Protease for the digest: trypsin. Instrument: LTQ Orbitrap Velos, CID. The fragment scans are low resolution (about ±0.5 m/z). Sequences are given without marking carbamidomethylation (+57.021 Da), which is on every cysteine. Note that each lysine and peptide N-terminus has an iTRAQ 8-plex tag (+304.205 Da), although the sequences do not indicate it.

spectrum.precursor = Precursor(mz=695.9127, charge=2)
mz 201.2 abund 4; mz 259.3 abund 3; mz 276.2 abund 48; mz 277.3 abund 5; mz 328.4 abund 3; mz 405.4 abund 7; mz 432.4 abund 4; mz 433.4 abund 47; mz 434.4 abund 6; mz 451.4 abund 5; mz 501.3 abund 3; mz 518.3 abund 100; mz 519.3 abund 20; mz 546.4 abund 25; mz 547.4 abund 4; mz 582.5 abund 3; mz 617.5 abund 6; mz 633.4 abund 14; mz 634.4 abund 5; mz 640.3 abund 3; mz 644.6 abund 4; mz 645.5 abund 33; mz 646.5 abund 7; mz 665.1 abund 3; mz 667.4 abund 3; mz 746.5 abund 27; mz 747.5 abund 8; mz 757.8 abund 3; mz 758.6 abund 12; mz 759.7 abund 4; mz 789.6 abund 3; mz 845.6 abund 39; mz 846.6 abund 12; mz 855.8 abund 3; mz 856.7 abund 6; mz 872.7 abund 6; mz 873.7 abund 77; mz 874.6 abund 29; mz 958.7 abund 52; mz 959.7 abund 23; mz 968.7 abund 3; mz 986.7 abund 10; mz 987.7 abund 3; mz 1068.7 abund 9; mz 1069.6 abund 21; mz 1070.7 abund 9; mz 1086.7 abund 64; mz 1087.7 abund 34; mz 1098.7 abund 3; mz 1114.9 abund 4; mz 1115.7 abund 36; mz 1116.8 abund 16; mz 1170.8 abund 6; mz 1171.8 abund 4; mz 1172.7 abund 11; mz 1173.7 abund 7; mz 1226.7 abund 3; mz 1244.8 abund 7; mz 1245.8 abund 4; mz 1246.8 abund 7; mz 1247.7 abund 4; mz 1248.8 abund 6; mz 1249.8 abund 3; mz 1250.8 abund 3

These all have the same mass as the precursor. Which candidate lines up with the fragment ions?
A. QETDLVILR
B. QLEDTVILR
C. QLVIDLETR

Option C. Matches among the b and y ions: 2 for A, 4 for B and 15 for C.

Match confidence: 99%
Interpreted peaks: 276.2 y2; 518.3 y4; 633.4 y5; 746.5 y6; 845.6 y7; 958.7 y8; 433.4 b1; 546.4 b2; 645.5 b3; 758.6 b4; 873.7 b5; 986.7 b6; 1115.7 b7; 259.3 y2-NH3; 501.3 y4-NH3; 856.7 b5-NH3; 968.7 b6-H2O; 1098.7 b7-NH3; 617.5 a3; 434.4 b1 isotope; 519.3 y4 isotope; 547.4 b2 isotope; 634.4 y5 isotope; 646.5 b3 isotope; 747.5 y6 isotope; 759.7 b4 isotope; 846.6 y7 isotope; 874.6 b5 isotope; 959.7 y8 isotope; 987.7 b6 isotope; 1116.8 b7 isotope